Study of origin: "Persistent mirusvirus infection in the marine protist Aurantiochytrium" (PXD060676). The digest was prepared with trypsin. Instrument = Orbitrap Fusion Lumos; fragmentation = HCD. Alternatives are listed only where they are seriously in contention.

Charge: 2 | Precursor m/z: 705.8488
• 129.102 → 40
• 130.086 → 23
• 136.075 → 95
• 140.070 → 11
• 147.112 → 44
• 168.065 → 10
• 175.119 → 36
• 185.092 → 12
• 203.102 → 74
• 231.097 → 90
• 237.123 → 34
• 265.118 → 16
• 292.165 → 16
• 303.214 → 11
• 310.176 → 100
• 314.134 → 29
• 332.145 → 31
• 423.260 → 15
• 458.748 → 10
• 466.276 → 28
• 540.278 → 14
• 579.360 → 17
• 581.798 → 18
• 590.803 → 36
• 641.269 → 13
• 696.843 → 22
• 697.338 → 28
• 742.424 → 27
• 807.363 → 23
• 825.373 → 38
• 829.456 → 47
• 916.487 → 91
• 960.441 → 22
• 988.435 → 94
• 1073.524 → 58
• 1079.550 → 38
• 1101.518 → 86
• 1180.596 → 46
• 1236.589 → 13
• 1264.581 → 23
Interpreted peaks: none made
Proposed peptides: no peptide assigned